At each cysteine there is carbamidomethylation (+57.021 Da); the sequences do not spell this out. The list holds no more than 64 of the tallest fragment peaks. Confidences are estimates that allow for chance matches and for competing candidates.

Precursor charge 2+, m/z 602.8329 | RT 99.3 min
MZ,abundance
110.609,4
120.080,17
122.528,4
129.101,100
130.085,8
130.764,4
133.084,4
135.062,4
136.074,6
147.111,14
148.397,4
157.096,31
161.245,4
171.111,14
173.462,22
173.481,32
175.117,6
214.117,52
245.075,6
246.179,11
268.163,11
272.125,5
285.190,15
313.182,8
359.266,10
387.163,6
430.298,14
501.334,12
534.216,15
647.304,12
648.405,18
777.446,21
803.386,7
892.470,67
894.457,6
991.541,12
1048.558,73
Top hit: (carb)-IGVDEFAALVK
Match confidence: 0.85
Lower-ranked matches: none in contention
Modified residues: carbamylation on the N-terminus
Theoretical neutral mass: 1203.6499 Da
Mass error: +1.1 ppm
Matched intensity: 74%
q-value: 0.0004
Protein match: Parvalbumin (ROHU_012296, A0A498NAJ1)
Position in protein: 98-108
Taxon: Labeo rohita
Measured neutral mass: 1203.651 Da
Marked peaks: {"129.101": "a1", "1048.558": "y10", "892.470": "y8", "214.117": "b2", "157.096": "b1", "777.446": "y7", "648.405": "y6", "120.080": "Imm-F", "285.190": "a3", "147.111": "y1", "430.298": "y4", "991.541": "y9", "501.334": "y5", "246.179": "y2", "359.266": "y3", "313.182": "b3", "130.085": "y1-NH3", "245.075": "internal DE"}

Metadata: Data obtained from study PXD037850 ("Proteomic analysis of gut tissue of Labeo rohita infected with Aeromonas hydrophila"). Organism(s): Labeo rohita. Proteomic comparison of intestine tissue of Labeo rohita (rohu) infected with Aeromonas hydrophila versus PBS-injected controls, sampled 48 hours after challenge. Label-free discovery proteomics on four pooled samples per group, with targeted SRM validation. Experimental condition: material: intestine tissue; treatment: vehicle (PBS injection); time: 48 hours post infection. Protease: trypsin. Instrument: Orbitrap Fusion, HCD.